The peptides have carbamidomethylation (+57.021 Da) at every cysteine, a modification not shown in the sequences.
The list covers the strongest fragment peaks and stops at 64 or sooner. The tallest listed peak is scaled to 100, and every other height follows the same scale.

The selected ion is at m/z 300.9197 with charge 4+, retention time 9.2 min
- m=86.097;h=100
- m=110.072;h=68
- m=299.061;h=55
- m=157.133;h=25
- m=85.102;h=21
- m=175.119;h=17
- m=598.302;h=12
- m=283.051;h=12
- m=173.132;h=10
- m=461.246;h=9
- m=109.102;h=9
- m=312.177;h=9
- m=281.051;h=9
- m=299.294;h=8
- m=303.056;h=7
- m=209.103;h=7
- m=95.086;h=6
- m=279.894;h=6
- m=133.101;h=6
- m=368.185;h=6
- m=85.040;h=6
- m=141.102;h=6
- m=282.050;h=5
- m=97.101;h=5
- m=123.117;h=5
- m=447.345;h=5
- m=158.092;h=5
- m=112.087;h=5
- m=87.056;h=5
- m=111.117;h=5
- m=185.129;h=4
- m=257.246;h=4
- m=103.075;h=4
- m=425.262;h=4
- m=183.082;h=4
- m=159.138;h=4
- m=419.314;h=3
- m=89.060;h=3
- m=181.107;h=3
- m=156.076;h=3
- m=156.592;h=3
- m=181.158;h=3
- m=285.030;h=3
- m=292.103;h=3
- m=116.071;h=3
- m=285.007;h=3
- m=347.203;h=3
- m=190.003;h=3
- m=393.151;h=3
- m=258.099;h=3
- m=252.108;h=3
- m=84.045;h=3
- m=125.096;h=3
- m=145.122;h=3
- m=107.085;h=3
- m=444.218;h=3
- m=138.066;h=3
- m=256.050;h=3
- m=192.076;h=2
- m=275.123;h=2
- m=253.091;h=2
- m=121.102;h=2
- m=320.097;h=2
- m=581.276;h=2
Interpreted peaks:
- y1, 175.119
- y3, 347.203
- y4, 461.246
- y5, 598.302
- y6^2+, 368.185
- b2, 185.129
- y1-NH3, 158.092
- y4-NH3, 444.218
- y5-NH3, 581.276
- a2, 157.133
- internal AH-CO, 181.107
- internal AH, 209.103
- internal HN, 252.108
- internal HH, 275.123
- L/I immonium, 86.097
- N immonium, 87.056
- H immonium, 110.072
- R-NH3 immonium, 112.087
Suggested sequence: LALPAHHNATR
Confidence: firm
Molecular formula: C52H85N19O14 | Monoisotopic mass: 1199.6523 Da | Mass error: -2.2 ppm | Intensity explained: 50% | Residues the ladder does not order: L1-A2, L3-A5, A9-T10

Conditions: The sample was sourced from Homo sapiens. Urinary exosomes isolated from human urine; proteins digested, peptides fractionated for deep proteome analysis; ubiquitin-remnant (K-GG) peptides enriched by immunoprecipitation; LC-MS/MS on Q Exactive. The sample: material: urinary exosomes. The enzyme used for digestion was trypsin. Frag. method: HCD.